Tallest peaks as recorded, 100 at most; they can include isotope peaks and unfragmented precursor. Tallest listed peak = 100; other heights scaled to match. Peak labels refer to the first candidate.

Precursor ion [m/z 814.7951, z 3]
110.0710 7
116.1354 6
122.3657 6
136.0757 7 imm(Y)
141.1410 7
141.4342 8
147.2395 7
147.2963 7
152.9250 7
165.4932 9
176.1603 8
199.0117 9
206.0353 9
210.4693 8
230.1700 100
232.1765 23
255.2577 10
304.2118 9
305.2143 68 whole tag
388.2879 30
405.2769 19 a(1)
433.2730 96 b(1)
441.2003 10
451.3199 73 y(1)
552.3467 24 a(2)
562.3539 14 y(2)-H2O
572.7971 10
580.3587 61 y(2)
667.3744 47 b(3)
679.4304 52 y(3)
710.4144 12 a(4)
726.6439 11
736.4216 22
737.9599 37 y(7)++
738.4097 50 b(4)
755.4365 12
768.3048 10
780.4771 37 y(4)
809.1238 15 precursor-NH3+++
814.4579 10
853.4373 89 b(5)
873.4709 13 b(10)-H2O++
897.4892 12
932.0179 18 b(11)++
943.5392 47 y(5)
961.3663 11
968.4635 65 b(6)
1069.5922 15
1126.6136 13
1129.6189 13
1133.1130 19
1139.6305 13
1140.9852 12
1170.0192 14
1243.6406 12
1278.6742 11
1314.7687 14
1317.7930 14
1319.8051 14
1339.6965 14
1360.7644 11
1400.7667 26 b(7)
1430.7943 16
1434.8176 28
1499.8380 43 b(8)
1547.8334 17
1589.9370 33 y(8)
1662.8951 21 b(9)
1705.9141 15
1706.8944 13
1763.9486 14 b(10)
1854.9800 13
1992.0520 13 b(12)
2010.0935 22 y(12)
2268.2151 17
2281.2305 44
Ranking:
#1 [+304.2071]-QFSAN[+0.9840]DK[+304.2071]VYTVEK[+304.2071] (near certain, 99%)
PTMs: a TMTpro tag on the N-terminus, deamidation on N5, a TMTpro tag on K7 and a TMTpro tag on K13
Elemental formula: C92[13C]21H179N19[15N]6O33
Precursor error: +0.4 ppm
Matched intensity: 58%
Bonds covered: 11 of 12
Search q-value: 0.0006
Protein's organism: Mus musculus
Observed mass: 2441.363 Da

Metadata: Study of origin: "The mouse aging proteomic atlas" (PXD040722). Biological source: Mus musculus. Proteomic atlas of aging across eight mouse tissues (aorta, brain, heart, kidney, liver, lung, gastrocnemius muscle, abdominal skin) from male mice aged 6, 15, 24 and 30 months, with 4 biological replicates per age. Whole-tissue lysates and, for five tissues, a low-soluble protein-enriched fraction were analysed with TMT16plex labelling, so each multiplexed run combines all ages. The protease here was trypsin. Instrument | Orbitrap Fusion Lumos.